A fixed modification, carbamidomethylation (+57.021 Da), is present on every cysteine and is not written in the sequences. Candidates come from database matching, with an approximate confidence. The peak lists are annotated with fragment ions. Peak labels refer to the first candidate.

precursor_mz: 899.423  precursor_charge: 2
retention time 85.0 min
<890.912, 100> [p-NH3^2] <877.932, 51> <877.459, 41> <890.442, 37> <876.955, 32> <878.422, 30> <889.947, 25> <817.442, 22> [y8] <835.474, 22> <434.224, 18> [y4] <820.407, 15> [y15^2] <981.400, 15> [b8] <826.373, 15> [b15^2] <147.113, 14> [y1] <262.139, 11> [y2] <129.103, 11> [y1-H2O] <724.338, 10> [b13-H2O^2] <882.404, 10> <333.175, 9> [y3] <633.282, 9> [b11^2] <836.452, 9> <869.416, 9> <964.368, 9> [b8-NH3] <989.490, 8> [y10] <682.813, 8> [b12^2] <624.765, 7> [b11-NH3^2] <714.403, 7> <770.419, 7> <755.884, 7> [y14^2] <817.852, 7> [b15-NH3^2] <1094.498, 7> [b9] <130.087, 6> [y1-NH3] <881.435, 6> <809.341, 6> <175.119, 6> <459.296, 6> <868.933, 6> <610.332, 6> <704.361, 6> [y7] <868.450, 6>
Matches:
1) [Carbamyl]-DEERHVGDLGNVTADK (99%)
Mods: carbamylation on the N-terminus
Elemental formula: C72H116N24O30
Intensity explained: 49%
Bonds covered: 10 of 15
From protein: Superoxide dismutase [Cu-Zn] (SOD1, P00441)
Species: Homo sapiens
Order taken from the database: E3-V6, G7-D8, G10-N11

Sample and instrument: Origin (species): Homo sapiens. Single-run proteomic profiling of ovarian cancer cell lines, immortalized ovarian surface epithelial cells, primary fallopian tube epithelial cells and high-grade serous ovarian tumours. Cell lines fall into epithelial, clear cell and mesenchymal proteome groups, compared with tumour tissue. Experimental condition: material: cell line; strain: KURAMOCHI. Digestion enzyme: trypsin. Which fragmentation method? HCD.